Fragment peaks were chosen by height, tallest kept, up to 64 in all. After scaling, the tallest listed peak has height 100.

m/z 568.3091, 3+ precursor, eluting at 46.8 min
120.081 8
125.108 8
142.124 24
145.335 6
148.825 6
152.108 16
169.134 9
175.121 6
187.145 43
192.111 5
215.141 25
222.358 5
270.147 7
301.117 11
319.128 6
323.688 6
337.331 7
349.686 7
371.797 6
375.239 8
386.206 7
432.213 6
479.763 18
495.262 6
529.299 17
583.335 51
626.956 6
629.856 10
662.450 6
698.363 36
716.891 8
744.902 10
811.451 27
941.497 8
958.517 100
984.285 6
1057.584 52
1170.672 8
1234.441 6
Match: LTGSSSLVFIDHASLR - 99%
Modifications: none | Calculated monoisotopic mass: 1701.9050 Da | Mass error: +0.3 ppm | Share of listed intensity explained: 71% | Backbone bonds with an ion: 9 of 15 | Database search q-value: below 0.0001 | Taxon: Trichoplusia ni
Peak assignments:
y1	175.121
y3	375.239
y5	583.335
y6	698.363
y6++	349.686
y7	811.451
y8	958.517
y8++	479.763
y9	1057.584
y9++	529.299
y10	1170.672
y14++	744.902
b2	215.141
y8-NH3	941.497
a2	187.145
int GSSS	319.128
imm F	120.081

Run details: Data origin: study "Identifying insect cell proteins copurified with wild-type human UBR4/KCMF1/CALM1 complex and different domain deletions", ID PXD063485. This one is from Trichoplusia ni. Recorded for this sample: strain: High Five cells; material: purified recombinant human UBR4/KCMF1/CALM1 complex with copurified insect proteins; extract: HisTrap affinity and size-exclusion purification. The sample was digested using trypsin. For these measurements the instrument was Orbitrap Exploris 480 and fragmentation was done by HCD.